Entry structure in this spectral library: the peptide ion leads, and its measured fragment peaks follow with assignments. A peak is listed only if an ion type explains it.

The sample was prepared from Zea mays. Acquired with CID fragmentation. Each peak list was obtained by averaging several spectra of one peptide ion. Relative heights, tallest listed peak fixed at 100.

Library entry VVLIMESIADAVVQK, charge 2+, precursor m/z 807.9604
199.140	21	b2
227.171	9	LI internal
275.165	11	y2
312.222	98	b3
326.237	10	VLI internal
374.167	8	IME internal
374.234	29	y3
397.310	22	a4
425.305	50	b4
457.277	12	VLIM internal
473.300	17	y4
487.250	13	LIME internal
544.336	25	y5
556.344	20	b5
595.797	12	y11²⁺
659.361	47	y6
685.385	21	b6
708.882	10	y13²⁺
709.383	12	y13²⁺ 13C
730.398	100	y7
754.406	20	b7-H2O
772.416	14	b7
843.481	49	y8
867.490	14	b8-H2O
930.512	92	y9
1041.543	8	y10-H2O
1059.553	84	y10
1190.592	93	y11
1303.677	28	y12
1416.760	11	y13
Confidence: high, 99%

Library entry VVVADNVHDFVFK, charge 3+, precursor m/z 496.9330
294.177	35	y2
301.108	14	ADN internal
503.254	19	y8²⁺
540.311	28	y4
560.768	38	y9²⁺
596.286	81	y10²⁺
637.309	25	y11-NH3²⁺
645.820	90	y11²⁺
655.337	43	y5
695.354	20	y12²⁺
792.395	100	y6
891.462	28	y7
1005.503	21	y8
1120.529	32	y9
1191.566	30	y10
Confidence: high, 99%

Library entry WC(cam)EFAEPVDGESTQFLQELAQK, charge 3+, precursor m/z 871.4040
275.166	6	y2
346.201	19	y3
347.110	6	b2
459.285	11	y4
476.153	12	b3
543.790	4	y9-H2O²⁺
588.328	37	y5
623.216	19	b4
666.259	11	a5
694.254	21	b5
716.383	64	y6
795.300	20	a6
797.382	6	y14²⁺
823.293	100	b6
829.465	45	y7
895.440	39	y16²⁺
976.528	36	y8
1019.405	15	b8
1020.422	9	b8 13C
1104.584	10	y9
1105.587	11	y9 13C
1205.623	8	y10
1636.623	4	b14
Confidence: high, 99%

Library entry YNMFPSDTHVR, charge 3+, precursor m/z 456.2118
278.106	11	b2
406.199	29	y7²⁺
411.242	10	y3
512.287	19	y4
513.281	8	y4 13C
627.310	24	y5
628.324	10	y5 13C
696.334	11	y6-H2O
697.321	8	y6-NH3
714.340	91	y6
793.392	4	y7-H2O
794.370	6	y7-NH3
811.396	100	y7
958.460	9	y8
959.449	6	y8 13C
Confidence: high, 99%

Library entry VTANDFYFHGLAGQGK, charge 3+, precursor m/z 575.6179
301.111	13	AND internal
377.140	11	NDF internal
389.207	15	y4
402.156	7	TAND internal
457.736	9	y9²⁺
460.244	13	y5
539.268	13	y10²⁺
540.203	7	NDFY internal
569.936	7	parent-NH3³⁺
573.326	9	y6
612.802	28	y11²⁺
630.345	46	y7
670.312	16	y12²⁺
718.824	13	y13-NH3²⁺
727.335	62	y13²⁺
754.346	16	y14-NH3²⁺
762.853	100	y14²⁺
767.404	48	y8
804.373	13	y15-H2O²⁺
804.866	21	y15-NH3²⁺
813.375	77	y15²⁺
914.472	46	y9
1077.535	22	y10
1224.600	6	y11
Confidence: high, 99%